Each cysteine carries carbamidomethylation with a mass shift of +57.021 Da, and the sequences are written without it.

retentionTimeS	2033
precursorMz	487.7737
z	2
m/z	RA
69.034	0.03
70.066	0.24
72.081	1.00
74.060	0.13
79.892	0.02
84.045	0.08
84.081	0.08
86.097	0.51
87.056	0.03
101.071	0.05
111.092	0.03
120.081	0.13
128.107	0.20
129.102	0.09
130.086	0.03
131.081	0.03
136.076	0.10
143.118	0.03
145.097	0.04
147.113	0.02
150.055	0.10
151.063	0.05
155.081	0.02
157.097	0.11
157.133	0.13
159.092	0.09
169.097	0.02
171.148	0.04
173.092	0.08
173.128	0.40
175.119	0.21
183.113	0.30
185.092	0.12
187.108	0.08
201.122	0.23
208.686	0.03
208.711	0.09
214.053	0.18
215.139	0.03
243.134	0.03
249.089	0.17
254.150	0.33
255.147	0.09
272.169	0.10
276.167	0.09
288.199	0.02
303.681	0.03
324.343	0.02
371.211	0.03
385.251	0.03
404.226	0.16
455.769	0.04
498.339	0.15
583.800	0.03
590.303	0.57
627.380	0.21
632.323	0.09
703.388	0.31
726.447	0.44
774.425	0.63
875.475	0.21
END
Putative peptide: VTALWQTR
How sure: 0.99
Mods: none
Calculated monoisotopic mass: 973.5345 Da
Precursor error: -1.7 ppm
Bond coverage: 7 of 7
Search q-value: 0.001
Observed mass: 973.533 Da
Fragment matches: {"y1": 175.119, "y2": 276.167, "y3": 404.226, "y4": 590.303, "y5": 703.388, "y6": 774.425, "y7": 875.475, "b2": 201.122, "b2-H2O": 183.113, "b3-H2O": 254.150, "a2": 173.128, "int TA-CO": 145.097, "int TA-H2O": 155.081, "int TA": 173.092, "int ALW": 371.211, "imm. V": 72.081, "imm. T": 74.060, "imm. Q-NH3": 84.045, "imm. L/I": 86.097, "imm. Q": 101.071, "imm. W": 159.092}

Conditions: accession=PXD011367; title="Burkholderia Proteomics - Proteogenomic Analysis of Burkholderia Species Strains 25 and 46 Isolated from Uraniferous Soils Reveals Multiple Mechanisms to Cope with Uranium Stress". Sample source (organism): Burkholderia sp. H5.7(2011). Conditions of this sample: strain: SRS-46; genome: SAMN08567954; material: cells; treatment: uranyl nitrate; dose: 1000 µM uranium; time: 1 day; medium: 4 M medium with 0.04% yeast extract. Proteins were proteolysed with trypsin. MS used: Q Exactive.